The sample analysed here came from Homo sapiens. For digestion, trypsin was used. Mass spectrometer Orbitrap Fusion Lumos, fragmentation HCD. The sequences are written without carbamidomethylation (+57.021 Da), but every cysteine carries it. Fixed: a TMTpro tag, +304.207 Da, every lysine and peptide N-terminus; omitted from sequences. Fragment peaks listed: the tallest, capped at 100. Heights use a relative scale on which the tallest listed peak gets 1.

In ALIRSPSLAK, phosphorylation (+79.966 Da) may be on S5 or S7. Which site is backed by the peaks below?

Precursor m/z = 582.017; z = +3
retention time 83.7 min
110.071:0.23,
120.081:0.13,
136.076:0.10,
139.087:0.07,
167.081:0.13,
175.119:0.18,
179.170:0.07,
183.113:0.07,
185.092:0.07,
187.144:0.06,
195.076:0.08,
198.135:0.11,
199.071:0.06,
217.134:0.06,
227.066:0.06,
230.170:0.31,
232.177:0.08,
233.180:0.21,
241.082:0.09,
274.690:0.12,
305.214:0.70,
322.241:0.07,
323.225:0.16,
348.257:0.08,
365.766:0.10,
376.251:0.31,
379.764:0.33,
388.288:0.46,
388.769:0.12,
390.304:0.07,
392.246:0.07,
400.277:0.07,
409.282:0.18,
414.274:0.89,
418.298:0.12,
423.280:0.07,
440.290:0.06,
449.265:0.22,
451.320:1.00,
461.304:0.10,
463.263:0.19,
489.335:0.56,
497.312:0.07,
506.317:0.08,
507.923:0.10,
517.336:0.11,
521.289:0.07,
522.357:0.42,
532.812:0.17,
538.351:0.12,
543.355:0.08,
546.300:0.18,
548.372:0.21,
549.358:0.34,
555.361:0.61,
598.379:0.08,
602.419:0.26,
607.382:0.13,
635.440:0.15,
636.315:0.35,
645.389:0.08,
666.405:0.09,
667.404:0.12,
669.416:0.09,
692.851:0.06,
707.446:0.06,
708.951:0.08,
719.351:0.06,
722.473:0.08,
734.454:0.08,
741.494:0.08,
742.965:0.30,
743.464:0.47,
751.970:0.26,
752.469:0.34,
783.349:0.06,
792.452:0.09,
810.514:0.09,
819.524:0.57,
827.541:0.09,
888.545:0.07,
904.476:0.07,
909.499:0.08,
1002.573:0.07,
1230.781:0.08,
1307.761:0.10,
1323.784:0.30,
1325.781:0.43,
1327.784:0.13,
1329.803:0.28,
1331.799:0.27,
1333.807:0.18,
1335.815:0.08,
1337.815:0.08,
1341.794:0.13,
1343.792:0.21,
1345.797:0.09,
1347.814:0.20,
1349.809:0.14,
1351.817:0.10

The answer is S5, corresponding to ALIRS[Phospho]PSLAK. b5^2 at 463.263, y4 at 722.473 and y5 at 819.524 can be explained by S5 but not by S7.

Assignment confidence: firm
Peak labels: tag ion (305.214), a1 (348.257), b1 (376.251), b4^2 (379.764), b5-H3PO4^2 (414.274), y1 (451.320), b5^2 (463.263), b2 (489.335), b7-H3PO4^2 (506.317), y2 (522.357), b7-H2O^2 (546.300), p-H3PO4^3 (549.358), b9-H3PO4^2 (598.379), b3 (602.419), y3 (635.440), y4 (722.473), b4-NH3 (741.494), y5 (819.524), b5-H3PO4 (827.541), y6-H3PO4 (888.545)